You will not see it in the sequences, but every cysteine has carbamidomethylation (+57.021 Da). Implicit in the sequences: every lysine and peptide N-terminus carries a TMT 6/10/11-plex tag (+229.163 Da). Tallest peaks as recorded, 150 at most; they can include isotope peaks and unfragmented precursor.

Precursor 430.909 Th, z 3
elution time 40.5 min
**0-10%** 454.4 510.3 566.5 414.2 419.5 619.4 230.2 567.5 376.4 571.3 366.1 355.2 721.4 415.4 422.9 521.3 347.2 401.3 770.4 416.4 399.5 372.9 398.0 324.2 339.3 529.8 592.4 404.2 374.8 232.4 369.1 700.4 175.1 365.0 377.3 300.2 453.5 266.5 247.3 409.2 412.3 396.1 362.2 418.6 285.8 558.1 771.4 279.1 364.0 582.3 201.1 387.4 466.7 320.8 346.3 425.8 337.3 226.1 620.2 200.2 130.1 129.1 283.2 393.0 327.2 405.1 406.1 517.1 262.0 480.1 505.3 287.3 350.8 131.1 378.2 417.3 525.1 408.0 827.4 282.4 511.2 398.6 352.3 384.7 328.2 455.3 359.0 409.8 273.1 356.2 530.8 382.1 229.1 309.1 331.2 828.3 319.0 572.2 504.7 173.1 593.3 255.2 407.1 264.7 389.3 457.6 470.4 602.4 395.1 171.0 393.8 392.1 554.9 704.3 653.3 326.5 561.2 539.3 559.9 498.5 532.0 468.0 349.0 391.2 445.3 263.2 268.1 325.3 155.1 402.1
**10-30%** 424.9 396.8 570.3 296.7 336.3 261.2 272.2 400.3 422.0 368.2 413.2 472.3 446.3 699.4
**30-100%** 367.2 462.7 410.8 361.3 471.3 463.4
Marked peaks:
y1	175.1
b3 2+	261.2
y2	272.2
b4 2+	296.7
a1	339.3
b5 2+	361.3
b1	367.2
b1 isotope	368.2
y3	400.3
y3 isotope	401.3
b6 2+	410.8
parent-H2O 3+	424.9
b7 2+ or b2-H2O	446.3
y9 2+	462.7
y4	471.3
y4 isotope	472.3
b8 2+	510.3
b3	521.3
y5	570.3
y5 isotope	571.3
b4	592.4
b4 isotope	593.3
y6	699.4
y6 isotope	700.4
b5	721.4
y7	770.4
y7 isotope	771.4
y8	827.4
Likeliest peptide: HPGAEVAQPR
Confidence: firm, 99%
Modifications: only the fixed ones | Molecular formula: C53[13C]4H92N17[15N]O16 | Calculated mass: 1289.7043 Da | Matched intensity: 57% | Protein match: Zinc finger FYVE domain-containing protein 9 (ZFYVE9, O95405) | Position in protein: 814-823 | Neutral mass: 1289.705 Da | Order not shown by the fragments: none

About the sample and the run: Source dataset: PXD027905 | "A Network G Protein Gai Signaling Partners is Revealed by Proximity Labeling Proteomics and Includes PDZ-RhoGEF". The sample derives from Homo sapiens. Digestion enzyme: trypsin. Recorded with CID fragmentation (instrument: Orbitrap Fusion). Fragments were measured at unit resolution, so match them within 0.5 m/z.